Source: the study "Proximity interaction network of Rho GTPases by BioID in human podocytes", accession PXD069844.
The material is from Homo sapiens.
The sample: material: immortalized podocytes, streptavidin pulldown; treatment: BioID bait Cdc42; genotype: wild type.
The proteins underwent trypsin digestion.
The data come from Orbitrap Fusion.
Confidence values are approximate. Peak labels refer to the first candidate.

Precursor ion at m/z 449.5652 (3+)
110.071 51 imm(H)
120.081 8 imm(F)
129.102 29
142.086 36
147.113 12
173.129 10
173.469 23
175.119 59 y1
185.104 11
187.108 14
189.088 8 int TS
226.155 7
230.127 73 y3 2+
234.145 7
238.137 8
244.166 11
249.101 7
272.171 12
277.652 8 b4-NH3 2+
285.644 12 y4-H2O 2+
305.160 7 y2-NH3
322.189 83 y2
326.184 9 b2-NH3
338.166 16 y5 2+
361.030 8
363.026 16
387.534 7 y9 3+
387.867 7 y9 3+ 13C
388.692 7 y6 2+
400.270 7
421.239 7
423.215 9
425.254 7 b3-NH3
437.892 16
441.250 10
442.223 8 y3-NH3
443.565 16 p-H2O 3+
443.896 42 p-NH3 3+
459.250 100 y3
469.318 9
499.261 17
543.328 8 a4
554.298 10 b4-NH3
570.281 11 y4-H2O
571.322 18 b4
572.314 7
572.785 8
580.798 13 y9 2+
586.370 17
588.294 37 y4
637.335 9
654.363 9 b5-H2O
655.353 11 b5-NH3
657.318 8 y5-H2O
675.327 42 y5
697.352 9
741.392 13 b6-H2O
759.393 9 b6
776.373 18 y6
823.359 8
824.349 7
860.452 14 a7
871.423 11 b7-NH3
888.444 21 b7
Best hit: K[+58.0055]RVETSEHFR (prob. 75%)
Neutral mass: 1345.674 Da